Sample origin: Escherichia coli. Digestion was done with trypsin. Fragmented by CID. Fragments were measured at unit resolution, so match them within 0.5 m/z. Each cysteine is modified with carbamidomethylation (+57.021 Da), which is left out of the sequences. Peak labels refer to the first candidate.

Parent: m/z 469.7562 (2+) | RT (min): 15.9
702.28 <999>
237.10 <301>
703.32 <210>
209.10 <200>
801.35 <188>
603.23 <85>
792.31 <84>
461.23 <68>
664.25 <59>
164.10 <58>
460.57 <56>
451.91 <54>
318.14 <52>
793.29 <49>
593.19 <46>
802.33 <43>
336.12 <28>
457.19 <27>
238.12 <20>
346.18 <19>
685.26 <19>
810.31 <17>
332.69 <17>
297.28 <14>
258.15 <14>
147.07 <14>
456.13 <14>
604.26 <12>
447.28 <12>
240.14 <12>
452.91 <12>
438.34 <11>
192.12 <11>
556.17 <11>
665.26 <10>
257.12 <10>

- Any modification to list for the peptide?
  No modification to report.

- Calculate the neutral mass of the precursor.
  It comes to 937.498 Da, via (m/z − 1.00728) × 2.

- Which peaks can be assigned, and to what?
  - 147.07: y(1)+
- 346.18: y(3)+
- 603.23: y(5)+
- 702.28: y(6)+
- 801.35: y(7)+
- 237.10: b(2)+
- 336.12: b(3)+
- 593.19: b(5)+
- 664.25: b(6)+
- 792.31: b(7)+
- 457.19: y(4)-NH3+
- 318.14: b(3)-H2O+
- 209.10: a(2)+
- 604.26: y(5)+ isotope
- 665.26: b(6)+ isotope
- 703.32: y(6)+ isotope
- 793.29: b(7)+ isotope
- 802.33: y(7)+ isotope

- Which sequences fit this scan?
  HVVEQAQK (confident)

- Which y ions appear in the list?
  y1, y3, y5, y6 and y7.

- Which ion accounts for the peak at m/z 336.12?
  m/z 336.12 is due to b(3)+, that is, the first 3 residues (HVV), charge 1+.